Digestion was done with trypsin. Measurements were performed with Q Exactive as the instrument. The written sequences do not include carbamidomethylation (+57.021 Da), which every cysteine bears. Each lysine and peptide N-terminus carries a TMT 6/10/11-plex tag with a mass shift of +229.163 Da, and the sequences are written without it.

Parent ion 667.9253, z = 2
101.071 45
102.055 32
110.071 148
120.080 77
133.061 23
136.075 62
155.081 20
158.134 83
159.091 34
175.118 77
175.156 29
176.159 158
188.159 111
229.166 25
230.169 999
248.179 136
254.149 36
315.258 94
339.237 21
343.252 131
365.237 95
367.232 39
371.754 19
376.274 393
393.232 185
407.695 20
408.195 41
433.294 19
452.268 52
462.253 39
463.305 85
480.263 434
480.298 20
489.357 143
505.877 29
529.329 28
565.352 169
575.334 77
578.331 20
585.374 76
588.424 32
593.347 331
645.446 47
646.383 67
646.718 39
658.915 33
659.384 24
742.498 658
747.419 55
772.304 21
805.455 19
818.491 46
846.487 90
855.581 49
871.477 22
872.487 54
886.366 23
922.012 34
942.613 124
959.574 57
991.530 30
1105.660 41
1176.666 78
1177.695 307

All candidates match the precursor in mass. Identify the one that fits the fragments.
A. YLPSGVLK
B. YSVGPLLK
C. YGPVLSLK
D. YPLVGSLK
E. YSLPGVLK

E - YSLPGVLK. Tally of matched b and y ions: 9 for A, 8 for B, 7 for C, 6 for D and 14 for E.

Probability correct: 0.99
Assigned peaks:
y1 +K	376.274
y2 +L	489.357
y3 +V	588.424
y4 +G	645.446
y5 +P	742.498
y5++	371.754
y6 +L	855.581
y7 +S	942.613
b1 +Y	393.232
b2 +S	480.263
b3 +L	593.347
b5 +PG	747.419
b6 +V	846.487
b7 +L	959.574
b2-H2O	462.253
b3-H2O	575.334
a1	365.237
a2	452.268
a3	565.352
a6	818.491
parent-H2O++	658.915
internal PG	155.081
internal PGV	254.149
internal LPGV	367.232
imm. Y	136.075
whole tag	230.169